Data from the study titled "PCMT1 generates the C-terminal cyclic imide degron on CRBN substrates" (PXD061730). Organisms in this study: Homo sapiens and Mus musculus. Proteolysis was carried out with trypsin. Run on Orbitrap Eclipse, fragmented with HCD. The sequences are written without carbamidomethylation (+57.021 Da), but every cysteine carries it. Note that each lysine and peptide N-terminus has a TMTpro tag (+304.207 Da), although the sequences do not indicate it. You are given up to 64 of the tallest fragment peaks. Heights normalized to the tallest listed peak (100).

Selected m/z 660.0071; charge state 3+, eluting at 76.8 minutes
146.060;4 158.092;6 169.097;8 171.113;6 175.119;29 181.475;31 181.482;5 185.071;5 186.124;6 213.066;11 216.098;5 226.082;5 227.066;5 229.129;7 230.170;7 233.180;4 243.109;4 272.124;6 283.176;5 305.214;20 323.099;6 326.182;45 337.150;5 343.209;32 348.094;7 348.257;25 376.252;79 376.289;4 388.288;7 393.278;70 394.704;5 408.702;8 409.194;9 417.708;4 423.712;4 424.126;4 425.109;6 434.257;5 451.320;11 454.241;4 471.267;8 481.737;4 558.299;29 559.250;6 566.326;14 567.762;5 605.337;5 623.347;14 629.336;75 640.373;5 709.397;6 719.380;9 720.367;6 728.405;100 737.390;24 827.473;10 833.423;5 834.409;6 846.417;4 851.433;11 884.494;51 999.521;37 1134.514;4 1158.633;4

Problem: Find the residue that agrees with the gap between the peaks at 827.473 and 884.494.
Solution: Peak-to-peak difference 57.021; matches glycine (G), residue mass 57.021.

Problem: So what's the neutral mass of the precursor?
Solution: 1976.999 Da. Working: subtract the proton mass 1.00728 from the m/z, then multiply by 3.

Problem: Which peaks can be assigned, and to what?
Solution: 175.119 (y1); 343.209 (y3); 471.267 (y4); 558.299 (y5); 629.336 (y6); 728.405 (y7); 827.473 (y8); 884.494 (y9); 999.521 (y10); 376.252 (b1); 566.326 (b2); 623.347 (b3); 737.390 (b4); 851.433 (b5); 158.092 (y1-NH3); 229.129 (y2-NH3); 326.182 (y3-NH3); 454.241 (y4-NH3); 605.337 (b3-H2O); 719.380 (b4-H2O); 720.367 (b4-NH3); 833.423 (b5-H2O); 834.409 (b5-NH3); 1134.514 (b8-NH3); 348.257 (a1); 709.397 (a4); 169.097 (int PA); 171.113 (int VA); 216.098 (int SQ); 243.109 (int NQ); 272.124 (int DGV); 305.214 (tag ion)

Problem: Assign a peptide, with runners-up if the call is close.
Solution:
1. AW[Trp->Kynurenin]GNNQDGVVASQPAR (confidence 90%)